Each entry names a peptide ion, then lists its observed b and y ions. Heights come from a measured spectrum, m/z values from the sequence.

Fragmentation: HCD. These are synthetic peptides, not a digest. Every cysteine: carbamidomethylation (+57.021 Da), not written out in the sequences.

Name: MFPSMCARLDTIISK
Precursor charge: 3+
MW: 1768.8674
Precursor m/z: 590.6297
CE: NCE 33
147.113,230[y1]  234.145,560[y2]  279.116,140[b2]  347.229,180[y3]  460.313,20[y4]  561.361,100[y5]
588.824,50[y10++]  654.344,160[y11++]  697.860,480[y12++]  746.387,1000[y13++]  819.921,70[y14++]  1176.641,20[y10]
1394.713,30[y12]

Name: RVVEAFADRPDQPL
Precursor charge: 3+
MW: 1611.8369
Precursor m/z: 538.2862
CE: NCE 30
132.102,50[y1]  229.155,480[y2]  387.219,10[b7++]  472.240,20[y4]  484.288,50[b4]  522.783,50[b9++]
529.767,10[y9++]  555.325,130[b5]  628.823,550[b11++]  692.852,1000[b12++]  702.393,70[b6]  728.875,20[y13++]
840.421,20[y7]  888.457,20[b8]  911.458,30[y8]

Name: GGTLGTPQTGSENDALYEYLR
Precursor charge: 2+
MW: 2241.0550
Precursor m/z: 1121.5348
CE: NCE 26
175.119,75[y1]  216.098,65[b3]  288.203,43[y2]  329.182,43[b4]  386.203,32[b5]  451.266,54[y3]
487.251,129[b6]  580.309,129[y4]  712.362,32[b8]  743.372,172[y5]  813.410,32[b9]  829.886,11[y14++]
856.456,75[y6]  878.413,1000[y15++]  927.493,108[y7]  928.937,108[y16++]  957.464,54[b11]  1013.989,32[y18++]
1042.520,43[y8]  1156.563,65[y9]  1285.606,43[y10]  1372.638,65[y11]  1429.659,161[y12]  1499.697,11[b16]
1530.707,161[y13]  1658.766,32[y14]  1755.818,452[y15]  1856.866,21[y16]  1913.888,43[y17]

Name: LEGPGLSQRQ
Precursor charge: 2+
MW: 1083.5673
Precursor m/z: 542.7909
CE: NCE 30
147.076,310[y1]  243.134,400[b2]  300.155,140[b3]  303.178,80[y2]  393.217,740[y7++]  421.728,1000[y8++]
431.236,110[y3]  454.230,40[b5]  469.756,20[b9++]  486.249,90[y9++]  518.268,810[y4]  567.314,30[b6]
631.352,170[y5]  654.346,40[b7]  688.374,340[y6]  785.426,270[y7]  842.448,940[y8]  938.505,30[b9]
971.490,130[y9]

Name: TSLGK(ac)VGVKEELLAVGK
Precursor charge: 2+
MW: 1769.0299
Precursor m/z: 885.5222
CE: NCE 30
147.113,210[y1]  189.087,100[b2]  204.134,1000[y2]  303.203,550[y3]  359.193,40[b4]  374.240,480[y4]
487.324,150[y5]  529.298,300[b5]  585.822,130[b11++]  600.408,100[y6]  621.377,50[y12++]  628.366,340[b6]
642.364,280[b12++]  685.388,120[b7]  698.906,140[b13++]  706.430,90[y13++]  729.451,50[y7]  734.424,170[b14++]
734.940,580[y14++]  784.456,230[b8]  791.482,540[y15++]  812.469,30[b16++]  834.998,130[y16++]  858.493,140[y8]
986.588,320[y9]  1041.594,80[b10]  1085.656,100[y10]  1142.678,840[y11]  1170.636,170[b11]  1241.746,490[y12]
1283.721,200[b12]  1396.805,120[b13]  1411.852,80[y13]  1467.842,240[b14]  1468.873,210[y14]  1566.910,210[b15]